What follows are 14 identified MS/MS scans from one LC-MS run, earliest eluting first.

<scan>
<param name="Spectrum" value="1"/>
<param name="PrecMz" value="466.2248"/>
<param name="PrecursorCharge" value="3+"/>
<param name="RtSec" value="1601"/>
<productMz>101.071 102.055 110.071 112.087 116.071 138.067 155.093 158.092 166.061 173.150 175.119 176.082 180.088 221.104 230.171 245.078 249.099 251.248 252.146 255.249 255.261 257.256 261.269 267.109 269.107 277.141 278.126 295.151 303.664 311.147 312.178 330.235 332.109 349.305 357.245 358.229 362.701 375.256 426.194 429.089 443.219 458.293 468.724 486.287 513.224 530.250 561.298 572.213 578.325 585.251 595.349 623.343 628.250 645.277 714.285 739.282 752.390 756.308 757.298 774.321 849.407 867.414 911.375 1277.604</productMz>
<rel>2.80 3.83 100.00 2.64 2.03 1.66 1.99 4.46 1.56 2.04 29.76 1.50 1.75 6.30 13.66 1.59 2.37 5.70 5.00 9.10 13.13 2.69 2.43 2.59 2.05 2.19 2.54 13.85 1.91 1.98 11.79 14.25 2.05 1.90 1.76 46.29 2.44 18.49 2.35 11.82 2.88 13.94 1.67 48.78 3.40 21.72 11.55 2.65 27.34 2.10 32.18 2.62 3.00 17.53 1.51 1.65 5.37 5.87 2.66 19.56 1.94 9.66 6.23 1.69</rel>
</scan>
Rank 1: (+229.16)-QQHEDSMHR (firm)
Calculated mass: 1395.6516 Da
Intensity explained: 75%
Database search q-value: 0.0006
Observed mass: 1395.653 Da
Interpreted peaks: 175.119: y1 | 312.178: y2 | 443.219: y3 | 530.250: y4 | 645.277: y5 | 774.321: y6 | 911.375: y7 | 358.229: b1 | 486.287: b2 | 623.343: b3 | 752.390: b4 | 867.414: b5 | 158.092: y1-17 | 295.151: y2-17 | 426.194: y3-17 | 513.224: y4-17 | 628.250: y5-17 | 756.308: y6-18 | 757.298: y6-17 | 303.664: b3-17^2+ | 849.407: b5-18 | 468.724: b6-18^2+ | 330.235: a1 | 458.293: a2 | 595.349: a3 | 245.078: internal ED | 249.099: internal HE-18 | 267.109: internal HE | 269.107: internal MH | 332.109: internal EDS | 101.071: Imm-Q | 102.055: Imm-E | 110.071: Imm-H | 112.087: Imm-R-17 | 230.171: tag ion

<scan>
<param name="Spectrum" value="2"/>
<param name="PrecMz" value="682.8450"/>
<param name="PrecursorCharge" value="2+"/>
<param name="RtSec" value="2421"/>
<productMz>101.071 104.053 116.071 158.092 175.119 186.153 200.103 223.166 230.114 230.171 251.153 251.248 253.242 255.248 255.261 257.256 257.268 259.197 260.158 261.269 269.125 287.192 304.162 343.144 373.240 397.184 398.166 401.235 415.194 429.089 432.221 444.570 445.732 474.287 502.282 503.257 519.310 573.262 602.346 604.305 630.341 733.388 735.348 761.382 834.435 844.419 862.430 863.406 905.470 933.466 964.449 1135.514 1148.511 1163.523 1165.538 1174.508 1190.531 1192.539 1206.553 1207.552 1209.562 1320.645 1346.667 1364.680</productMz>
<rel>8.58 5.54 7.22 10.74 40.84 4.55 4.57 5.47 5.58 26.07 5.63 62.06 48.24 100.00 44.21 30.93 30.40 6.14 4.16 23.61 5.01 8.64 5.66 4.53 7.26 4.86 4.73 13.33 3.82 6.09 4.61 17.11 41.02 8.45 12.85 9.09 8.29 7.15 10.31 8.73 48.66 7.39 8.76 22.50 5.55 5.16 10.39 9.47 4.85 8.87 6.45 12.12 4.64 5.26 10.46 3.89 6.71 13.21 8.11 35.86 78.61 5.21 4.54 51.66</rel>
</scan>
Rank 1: (+229.16)-GNTQMTAQER (firm)
Calculated mass: 1363.6717 Da
Intensity explained: 36%
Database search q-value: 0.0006
Observed mass: 1363.675 Da
Interpreted peaks: 175.119: y1 | 304.162: y2 | 432.221: y3 | 503.257: y4 | 604.305: y5 | 735.348: y6 | 863.406: y7 | 964.449: y8 | 287.192: b1 | 401.235: b2 | 502.282: b3 | 630.341: b4 | 761.382: b5 | 862.430: b6 | 933.466: b7 | 158.092: y1-17 | 415.194: y3-17 | 844.419: b6-18 | 259.197: a1 | 373.240: a2 | 474.287: a3 | 602.346: a4 | 733.388: a5 | 834.435: a6 | 905.470: a7 | 1364.680: p | 101.071: Imm-Q | 104.053: Imm-M | 230.171: tag ion

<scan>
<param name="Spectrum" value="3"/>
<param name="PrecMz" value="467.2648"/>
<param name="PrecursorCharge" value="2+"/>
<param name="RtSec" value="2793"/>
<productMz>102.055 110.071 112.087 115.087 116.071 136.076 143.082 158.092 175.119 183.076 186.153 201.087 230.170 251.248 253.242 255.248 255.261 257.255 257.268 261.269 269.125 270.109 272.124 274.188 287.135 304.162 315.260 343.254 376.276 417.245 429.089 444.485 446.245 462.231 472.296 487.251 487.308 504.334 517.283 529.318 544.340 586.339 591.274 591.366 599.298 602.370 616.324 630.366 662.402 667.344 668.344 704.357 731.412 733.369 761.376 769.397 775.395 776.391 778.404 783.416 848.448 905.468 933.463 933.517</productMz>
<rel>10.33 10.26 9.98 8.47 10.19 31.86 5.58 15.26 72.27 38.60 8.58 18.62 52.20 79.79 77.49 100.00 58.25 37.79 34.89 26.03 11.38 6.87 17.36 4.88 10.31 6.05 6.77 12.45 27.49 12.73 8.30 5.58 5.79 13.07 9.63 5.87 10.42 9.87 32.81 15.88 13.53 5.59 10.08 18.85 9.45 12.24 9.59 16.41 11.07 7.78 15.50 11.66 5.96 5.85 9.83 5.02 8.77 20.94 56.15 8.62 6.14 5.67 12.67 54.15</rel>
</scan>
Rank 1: (+42.01)-SAAASQK(+229.16) (good)
Calculated mass: 932.5130 Da
Intensity explained: 21%
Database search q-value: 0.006
Taxon: Cyprinodon variegatus
Observed mass: 932.515 Da
Interpreted peaks: 376.276: y1 | 504.334: y2 | 591.366: y3 | 662.402: y4 | 201.087: b2 | 272.124: b3 | 487.308: y2-17 | 183.076: b2-18 | 102.055: a1 | 933.517: p | 230.170: tag ion

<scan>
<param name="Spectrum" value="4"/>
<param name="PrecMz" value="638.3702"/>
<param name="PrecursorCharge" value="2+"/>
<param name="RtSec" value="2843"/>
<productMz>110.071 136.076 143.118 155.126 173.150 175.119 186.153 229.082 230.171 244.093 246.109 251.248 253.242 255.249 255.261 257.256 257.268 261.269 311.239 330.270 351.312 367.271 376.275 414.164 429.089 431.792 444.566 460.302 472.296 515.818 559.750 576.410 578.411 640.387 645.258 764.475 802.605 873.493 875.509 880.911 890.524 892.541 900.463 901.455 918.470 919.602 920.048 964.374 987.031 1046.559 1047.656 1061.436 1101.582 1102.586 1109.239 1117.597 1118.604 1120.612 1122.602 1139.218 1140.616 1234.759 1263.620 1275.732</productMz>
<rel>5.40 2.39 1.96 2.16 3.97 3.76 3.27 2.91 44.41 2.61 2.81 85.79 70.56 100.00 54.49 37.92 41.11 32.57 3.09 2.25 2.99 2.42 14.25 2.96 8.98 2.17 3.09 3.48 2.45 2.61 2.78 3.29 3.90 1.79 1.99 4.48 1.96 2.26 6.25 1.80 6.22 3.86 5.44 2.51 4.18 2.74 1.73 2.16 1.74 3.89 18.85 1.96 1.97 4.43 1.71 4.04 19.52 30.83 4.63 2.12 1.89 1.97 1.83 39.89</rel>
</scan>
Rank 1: (+42.01)-ADQGEK(+229.16)K(+229.16) (good)
Calculated mass: 1274.7236 Da
Intensity explained: 18%
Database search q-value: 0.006
Taxon: Cyprinodon variegatus
Observed mass: 1274.726 Da
Interpreted peaks: 376.275: y1 | 919.602: y4 | 460.302: y4^2+ | 1047.656: y5 | 229.082: b2 | 414.164: b4 | 900.463: b6 | 515.818: y5-17^2+ | 1275.732: p | 230.171: tag ion

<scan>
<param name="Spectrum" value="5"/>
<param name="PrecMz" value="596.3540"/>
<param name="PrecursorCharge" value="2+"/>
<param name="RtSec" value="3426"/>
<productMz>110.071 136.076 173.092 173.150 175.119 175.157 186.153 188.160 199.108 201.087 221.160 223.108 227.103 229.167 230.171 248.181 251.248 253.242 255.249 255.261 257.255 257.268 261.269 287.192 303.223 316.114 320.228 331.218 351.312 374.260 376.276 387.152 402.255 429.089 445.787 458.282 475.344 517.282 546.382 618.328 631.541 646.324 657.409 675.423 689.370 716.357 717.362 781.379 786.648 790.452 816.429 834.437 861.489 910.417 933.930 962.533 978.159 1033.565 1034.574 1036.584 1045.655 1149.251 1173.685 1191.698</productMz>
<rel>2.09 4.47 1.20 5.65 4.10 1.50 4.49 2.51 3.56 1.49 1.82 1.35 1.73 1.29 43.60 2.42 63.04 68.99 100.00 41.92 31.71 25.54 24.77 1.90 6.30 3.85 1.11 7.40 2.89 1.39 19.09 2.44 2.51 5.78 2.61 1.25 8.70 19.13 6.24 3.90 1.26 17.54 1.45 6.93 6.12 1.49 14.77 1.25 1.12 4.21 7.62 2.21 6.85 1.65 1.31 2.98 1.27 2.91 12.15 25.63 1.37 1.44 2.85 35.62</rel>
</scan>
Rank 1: (+229.16)-TADEAVK(+229.16) (firm)
Calculated mass: 1190.6912 Da
Intensity explained: 31%
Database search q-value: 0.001
Observed mass: 1190.693 Da
Interpreted peaks: 376.276: y1 | 475.344: y2 | 546.382: y3 | 675.423: y4 | 790.452: y5 | 861.489: y6 | 331.218: b1 | 402.255: b2 | 517.282: b3 | 646.324: b4 | 717.362: b5 | 816.429: b6 | 657.409: y4-18 | 303.223: a1 | 374.260: a2 | 618.328: a4 | 689.370: a5 | 1191.698: p | 230.171: tag ion

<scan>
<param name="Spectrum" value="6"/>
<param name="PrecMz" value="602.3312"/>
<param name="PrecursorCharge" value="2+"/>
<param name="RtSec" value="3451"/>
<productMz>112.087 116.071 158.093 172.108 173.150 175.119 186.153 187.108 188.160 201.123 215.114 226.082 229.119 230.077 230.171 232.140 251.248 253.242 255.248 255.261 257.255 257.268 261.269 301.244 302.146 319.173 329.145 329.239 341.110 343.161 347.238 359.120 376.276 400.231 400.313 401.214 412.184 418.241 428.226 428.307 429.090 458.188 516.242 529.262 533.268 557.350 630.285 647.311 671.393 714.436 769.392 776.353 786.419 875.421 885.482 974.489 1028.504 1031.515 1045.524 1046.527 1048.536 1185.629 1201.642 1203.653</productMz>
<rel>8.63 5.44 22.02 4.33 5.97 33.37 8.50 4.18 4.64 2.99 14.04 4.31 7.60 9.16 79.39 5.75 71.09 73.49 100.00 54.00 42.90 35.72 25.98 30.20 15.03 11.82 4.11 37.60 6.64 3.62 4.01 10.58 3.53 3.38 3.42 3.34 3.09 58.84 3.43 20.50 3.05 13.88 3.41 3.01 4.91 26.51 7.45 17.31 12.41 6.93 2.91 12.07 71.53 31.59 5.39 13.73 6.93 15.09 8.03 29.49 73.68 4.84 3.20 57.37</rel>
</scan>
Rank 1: (+229.16)-VVENDVSGR (firm)
Calculated mass: 1202.6458 Da
Intensity explained: 50%
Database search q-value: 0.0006
Taxon: Cyprinodon variegatus
Observed mass: 1202.648 Da
Interpreted peaks: 175.119: y1 | 232.140: y2 | 319.173: y3 | 418.241: y4 | 533.268: y5 | 647.311: y6 | 776.353: y7 | 875.421: y8 | 329.239: b1 | 428.307: b2 | 557.350: b3 | 671.393: b4 | 786.419: b5 | 885.482: b6 | 158.093: y1-17 | 215.114: y2-17 | 302.146: y3-17 | 400.231: y4-18 | 401.214: y4-17 | 516.242: y5-17 | 630.285: y6-17 | 769.392: b5-17 | 301.244: a1 | 400.313: a2 | 1203.653: p | 329.145: internal NDV | 341.110: internal END-18 | 343.161: internal VEN | 359.120: internal END | 458.188: internal VEND | 112.087: Imm-R-17 | 230.171: tag ion

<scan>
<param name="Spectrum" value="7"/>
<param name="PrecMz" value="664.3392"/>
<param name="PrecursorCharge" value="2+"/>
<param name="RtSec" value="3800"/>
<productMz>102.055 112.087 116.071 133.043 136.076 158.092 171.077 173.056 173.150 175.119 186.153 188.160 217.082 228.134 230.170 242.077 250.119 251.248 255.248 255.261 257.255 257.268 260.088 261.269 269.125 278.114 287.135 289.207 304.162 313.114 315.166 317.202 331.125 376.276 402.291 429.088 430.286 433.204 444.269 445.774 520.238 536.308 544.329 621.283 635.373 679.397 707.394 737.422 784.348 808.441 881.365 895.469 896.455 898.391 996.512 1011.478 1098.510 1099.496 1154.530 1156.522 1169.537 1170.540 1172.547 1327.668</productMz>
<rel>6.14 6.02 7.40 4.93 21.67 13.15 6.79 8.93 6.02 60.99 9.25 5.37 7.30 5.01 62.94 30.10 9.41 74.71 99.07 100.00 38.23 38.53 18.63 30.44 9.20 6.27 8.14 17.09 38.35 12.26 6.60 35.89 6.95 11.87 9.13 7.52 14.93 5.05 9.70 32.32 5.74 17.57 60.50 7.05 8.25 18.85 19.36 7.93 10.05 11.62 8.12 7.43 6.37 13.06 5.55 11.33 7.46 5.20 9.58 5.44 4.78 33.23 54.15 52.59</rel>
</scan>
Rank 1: (+229.16)-SINYTSEER (firm)
Calculated mass: 1326.6618 Da
Intensity explained: 41%
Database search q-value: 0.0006
Taxon: Cyprinodon variegatus
Observed mass: 1326.664 Da
Interpreted peaks: 175.119: y1 | 304.162: y2 | 433.204: y3 | 520.238: y4 | 621.283: y5 | 784.348: y6 | 898.391: y7 | 1011.478: y8 | 317.202: b1 | 430.286: b2 | 544.329: b3 | 707.394: b4 | 808.441: b5 | 895.469: b6 | 158.092: y1-17 | 287.135: y2-17 | 881.365: y7-17 | 289.207: a1 | 402.291: a2 | 679.397: a4 | 1327.668: p | 102.055: Imm-E | 112.087: Imm-R-17 | 136.076: Imm-Y | 230.170: tag ion

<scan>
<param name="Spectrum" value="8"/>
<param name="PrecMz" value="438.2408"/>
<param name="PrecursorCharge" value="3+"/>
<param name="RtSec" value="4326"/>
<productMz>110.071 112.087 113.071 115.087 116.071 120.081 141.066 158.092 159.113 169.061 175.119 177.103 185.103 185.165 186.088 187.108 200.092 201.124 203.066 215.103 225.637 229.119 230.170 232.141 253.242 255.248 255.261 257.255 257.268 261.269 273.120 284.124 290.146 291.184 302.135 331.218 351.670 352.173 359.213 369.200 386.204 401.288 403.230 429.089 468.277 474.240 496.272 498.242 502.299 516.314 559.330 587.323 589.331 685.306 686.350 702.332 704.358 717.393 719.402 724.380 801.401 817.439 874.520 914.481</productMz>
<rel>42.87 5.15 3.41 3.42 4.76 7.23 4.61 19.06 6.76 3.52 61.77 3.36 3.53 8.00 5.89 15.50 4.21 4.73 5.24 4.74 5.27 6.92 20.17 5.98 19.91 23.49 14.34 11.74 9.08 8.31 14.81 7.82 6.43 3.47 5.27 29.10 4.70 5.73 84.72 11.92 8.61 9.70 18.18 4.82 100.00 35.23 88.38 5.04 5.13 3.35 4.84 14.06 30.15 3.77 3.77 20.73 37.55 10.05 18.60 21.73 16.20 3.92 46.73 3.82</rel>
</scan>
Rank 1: (+229.16)-EHIDSVLDR (firm)
Calculated mass: 1311.6986 Da
Intensity explained: 63%
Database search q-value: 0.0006
Taxon: Cyprinodon variegatus
Observed mass: 1311.701 Da
Interpreted peaks: 175.119: y1 | 290.146: y2 | 403.230: y3 | 502.299: y4 | 589.331: y5 | 704.358: y6 | 817.439: y7 | 359.213: b1 | 496.272: b2 | 724.380: b4 | 158.092: y1-17 | 273.120: y2-17 | 386.204: y3-17 | 686.350: y6-18 | 331.218: a1 | 468.277: a2 | 159.113: internal SV-28 | 187.108: internal SV | 201.124: internal ID-28 | 203.066: internal DS | 229.119: internal ID | 284.124: internal DSV-18 | 302.135: internal DSV | 110.071: Imm-H | 112.087: Imm-R-17 | 230.170: tag ion

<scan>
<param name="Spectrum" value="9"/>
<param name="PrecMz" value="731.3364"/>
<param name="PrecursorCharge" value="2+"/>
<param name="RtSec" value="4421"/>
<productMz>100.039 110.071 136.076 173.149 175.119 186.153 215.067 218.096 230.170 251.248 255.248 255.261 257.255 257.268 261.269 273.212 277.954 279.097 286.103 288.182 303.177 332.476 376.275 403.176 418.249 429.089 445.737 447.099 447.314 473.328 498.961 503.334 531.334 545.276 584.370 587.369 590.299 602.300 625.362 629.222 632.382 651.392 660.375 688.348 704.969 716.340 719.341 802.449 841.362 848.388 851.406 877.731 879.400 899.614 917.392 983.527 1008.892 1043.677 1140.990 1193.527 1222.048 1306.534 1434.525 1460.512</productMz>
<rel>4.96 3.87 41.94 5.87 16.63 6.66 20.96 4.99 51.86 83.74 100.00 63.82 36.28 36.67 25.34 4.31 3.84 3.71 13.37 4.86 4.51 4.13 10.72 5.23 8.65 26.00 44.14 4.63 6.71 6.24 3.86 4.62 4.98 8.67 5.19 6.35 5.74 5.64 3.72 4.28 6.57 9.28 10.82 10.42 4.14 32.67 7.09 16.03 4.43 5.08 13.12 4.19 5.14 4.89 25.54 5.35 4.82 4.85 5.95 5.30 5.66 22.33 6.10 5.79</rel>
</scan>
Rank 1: (+229.16)-AEDGNYYNMR (good)
Calculated mass: 1460.6557 Da
Intensity explained: 24%
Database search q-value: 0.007
Taxon: Cyprinodon variegatus
Observed mass: 1460.658 Da
Interpreted peaks: 175.119: y1 | 917.392: y7 | 545.276: b3 | 602.300: b4 | 716.340: b5 | 879.400: b6 | 403.176: y3-17 | 273.212: a1 | 688.348: a5 | 851.406: a6 | 136.076: Imm-Y | 230.170: tag ion

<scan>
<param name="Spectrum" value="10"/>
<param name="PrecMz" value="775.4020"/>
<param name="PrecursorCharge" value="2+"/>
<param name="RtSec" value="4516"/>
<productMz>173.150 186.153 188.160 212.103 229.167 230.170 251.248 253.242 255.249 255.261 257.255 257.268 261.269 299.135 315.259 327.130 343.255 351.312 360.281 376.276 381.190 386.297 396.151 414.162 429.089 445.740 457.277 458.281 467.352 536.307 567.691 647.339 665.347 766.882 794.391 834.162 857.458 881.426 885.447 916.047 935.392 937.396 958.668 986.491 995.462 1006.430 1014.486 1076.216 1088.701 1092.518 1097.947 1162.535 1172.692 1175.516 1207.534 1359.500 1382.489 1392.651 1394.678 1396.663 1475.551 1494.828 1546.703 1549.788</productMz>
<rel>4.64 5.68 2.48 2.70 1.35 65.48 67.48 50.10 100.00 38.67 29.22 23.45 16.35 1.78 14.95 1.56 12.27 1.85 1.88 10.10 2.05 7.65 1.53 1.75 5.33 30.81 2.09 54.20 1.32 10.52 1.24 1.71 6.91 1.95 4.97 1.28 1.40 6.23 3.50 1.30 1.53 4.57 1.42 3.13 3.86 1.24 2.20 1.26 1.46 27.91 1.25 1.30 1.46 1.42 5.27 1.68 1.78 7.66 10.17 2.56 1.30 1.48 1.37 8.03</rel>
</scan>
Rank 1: (+229.16)-LDPNSEEC(+57.02)K(+229.16) (firm)
Calculated mass: 1548.7860 Da
Intensity explained: 35%
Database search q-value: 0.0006
Taxon: Cyprinodon variegatus
Observed mass: 1548.789 Da
Interpreted peaks: 376.276: y1 | 536.307: y2 | 665.347: y3 | 794.391: y4 | 881.426: y5 | 995.462: y6 | 1092.518: y7 | 1207.534: y8 | 343.255: b1 | 458.281: b2 | 885.447: b6 | 1014.486: b7 | 647.339: y3-18 | 315.259: a1 | 857.458: a6 | 766.882: p-17^2+ | 1549.788: p | 299.135: internal PNS | 327.130: internal DPN | 414.162: internal DPNS | 230.170: tag ion

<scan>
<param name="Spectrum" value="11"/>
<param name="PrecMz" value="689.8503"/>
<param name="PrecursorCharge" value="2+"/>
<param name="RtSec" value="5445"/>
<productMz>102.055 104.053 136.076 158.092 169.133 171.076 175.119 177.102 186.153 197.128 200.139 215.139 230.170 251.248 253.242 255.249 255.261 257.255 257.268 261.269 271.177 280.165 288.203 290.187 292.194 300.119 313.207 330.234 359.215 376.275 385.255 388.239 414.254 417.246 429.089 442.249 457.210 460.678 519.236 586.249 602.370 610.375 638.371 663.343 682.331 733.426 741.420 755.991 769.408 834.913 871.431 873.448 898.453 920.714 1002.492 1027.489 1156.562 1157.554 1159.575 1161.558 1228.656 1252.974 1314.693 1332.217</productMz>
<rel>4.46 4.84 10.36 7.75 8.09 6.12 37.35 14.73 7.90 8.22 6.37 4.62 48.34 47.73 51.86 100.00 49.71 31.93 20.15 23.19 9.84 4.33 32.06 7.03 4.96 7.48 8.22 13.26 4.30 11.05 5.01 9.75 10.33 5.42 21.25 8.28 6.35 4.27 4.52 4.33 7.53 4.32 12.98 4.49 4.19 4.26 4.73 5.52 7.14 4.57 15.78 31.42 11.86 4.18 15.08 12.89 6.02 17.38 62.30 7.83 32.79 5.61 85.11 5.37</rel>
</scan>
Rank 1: (+229.16)-M(+15.99)EPVMEELR (good)
Calculated mass: 1377.6835 Da
Intensity explained: 23%
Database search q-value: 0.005
Taxon: Cyprinodon variegatus
Observed mass: 1377.686 Da
Interpreted peaks: 175.119: y1 | 288.203: y2 | 417.246: y3 | 873.448: y7 | 1002.492: y8 | 158.092: y1-17 | 271.177: y2-17 | 442.249: b2-64 | 638.371: b4-64 | 769.408: b5-64 | 898.453: b6-64 | 102.055: Imm-E | 104.053: Imm-M | 230.170: tag ion

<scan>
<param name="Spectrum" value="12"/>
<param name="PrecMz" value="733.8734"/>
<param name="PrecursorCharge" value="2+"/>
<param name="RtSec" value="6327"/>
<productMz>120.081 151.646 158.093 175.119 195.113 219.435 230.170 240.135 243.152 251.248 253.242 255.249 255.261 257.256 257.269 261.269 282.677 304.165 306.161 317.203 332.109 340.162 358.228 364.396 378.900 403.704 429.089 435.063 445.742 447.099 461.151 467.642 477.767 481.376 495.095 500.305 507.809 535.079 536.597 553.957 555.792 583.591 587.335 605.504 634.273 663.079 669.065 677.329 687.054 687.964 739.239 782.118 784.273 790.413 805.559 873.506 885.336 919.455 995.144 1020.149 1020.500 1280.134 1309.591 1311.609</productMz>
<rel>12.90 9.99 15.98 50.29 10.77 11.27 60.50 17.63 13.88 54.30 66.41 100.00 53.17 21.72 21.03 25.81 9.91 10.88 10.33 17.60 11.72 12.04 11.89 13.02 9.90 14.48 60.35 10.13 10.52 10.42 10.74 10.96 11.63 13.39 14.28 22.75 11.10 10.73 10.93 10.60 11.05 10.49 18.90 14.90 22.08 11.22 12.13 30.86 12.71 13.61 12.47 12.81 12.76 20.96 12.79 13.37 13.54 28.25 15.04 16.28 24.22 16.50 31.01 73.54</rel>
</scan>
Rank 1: (+229.16)-SSGSELEEIMR (good)
Calculated mass: 1465.7285 Da
Intensity explained: 17%
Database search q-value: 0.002
Taxon: Cyprinodon variegatus
Observed mass: 1465.732 Da
Interpreted peaks: 175.119: y1 | 306.161: y2 | 317.203: b1 | 677.329: b5 | 790.413: b6 | 919.455: b7 | 158.093: y1-17 | 230.170: tag ion

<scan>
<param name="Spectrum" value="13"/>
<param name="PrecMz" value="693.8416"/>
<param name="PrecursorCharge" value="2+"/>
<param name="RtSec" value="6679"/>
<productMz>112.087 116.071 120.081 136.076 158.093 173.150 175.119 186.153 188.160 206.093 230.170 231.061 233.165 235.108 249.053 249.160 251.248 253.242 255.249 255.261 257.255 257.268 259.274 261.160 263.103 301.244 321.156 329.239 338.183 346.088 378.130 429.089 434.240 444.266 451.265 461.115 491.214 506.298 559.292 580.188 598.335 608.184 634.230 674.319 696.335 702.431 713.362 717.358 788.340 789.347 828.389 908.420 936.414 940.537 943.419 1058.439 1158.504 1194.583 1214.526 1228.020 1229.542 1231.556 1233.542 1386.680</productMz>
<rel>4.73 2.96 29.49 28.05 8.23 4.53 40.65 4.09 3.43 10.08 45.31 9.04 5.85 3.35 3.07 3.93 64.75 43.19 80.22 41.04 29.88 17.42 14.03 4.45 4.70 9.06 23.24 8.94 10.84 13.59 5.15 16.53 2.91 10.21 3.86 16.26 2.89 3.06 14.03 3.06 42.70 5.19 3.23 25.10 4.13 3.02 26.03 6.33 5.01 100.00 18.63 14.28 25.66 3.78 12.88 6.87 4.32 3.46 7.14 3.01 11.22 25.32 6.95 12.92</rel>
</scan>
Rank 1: (+229.16)-VDDDDFIYR (firm)
Calculated mass: 1385.6666 Da
Intensity explained: 58%
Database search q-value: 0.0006
Taxon: Cyprinodon variegatus
Observed mass: 1385.669 Da
Interpreted peaks: 175.119: y1 | 338.183: y2 | 451.265: y3 | 598.335: y4 | 713.362: y5 | 828.389: y6 | 943.419: y7 | 1058.439: y8 | 329.239: b1 | 444.266: b2 | 559.292: b3 | 674.319: b4 | 789.347: b5 | 936.414: b6 | 158.093: y1-17 | 321.156: y2-17 | 434.240: y3-17 | 696.335: y5-17 | 301.244: a1 | 908.420: a6 | 1386.680: p | 231.061: internal DD | 233.165: internal FI-28 | 235.108: internal DF-28 | 261.160: internal FI | 263.103: internal DF | 346.088: internal DDD | 378.130: internal DDF | 461.115: internal DDDD | 491.214: internal DDFI | 112.087: Imm-R-17 | 120.081: Imm-F | 136.076: Imm-Y | 230.170: tag ion

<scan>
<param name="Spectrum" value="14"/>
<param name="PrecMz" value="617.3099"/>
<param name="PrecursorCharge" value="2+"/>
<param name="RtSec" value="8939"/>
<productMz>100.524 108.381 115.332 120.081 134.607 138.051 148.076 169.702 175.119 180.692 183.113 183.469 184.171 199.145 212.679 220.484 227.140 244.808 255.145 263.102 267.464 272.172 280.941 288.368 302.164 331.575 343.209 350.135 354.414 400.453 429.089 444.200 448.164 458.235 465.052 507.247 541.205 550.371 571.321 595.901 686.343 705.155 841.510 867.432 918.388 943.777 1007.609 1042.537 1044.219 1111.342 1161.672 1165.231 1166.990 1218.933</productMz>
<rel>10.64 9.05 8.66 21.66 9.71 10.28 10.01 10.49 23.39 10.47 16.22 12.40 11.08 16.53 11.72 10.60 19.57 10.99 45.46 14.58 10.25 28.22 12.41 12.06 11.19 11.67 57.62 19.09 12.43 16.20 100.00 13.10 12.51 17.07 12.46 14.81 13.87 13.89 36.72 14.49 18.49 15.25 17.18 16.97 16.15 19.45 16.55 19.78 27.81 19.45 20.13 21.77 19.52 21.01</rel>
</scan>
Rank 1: (+42.01)-ALSSFDIDAPR (firm)
Calculated mass: 1232.6037 Da
Intensity explained: 30%
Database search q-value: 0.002
Observed mass: 1232.605 Da
Interpreted peaks: 175.119: y1 | 272.172: y2 | 343.209: y3 | 458.235: y4 | 571.321: y5 | 686.343: y6 | 227.140: b2 | 255.145: y2-17 | 199.145: a2 | 350.135: internal SFD | 120.081: Imm-F

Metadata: Source species: Cyprinodon variegatus. Recorded for this sample: run type: fraction series; material: liver; sex: male; TMT mix: 5 ethinyl estradiol 100 ng/L pools and 5 solvent control (DMSO) pools; time: 7 days exposure. enzyme=trypsin. The data come from LTQ Orbitrap Elite.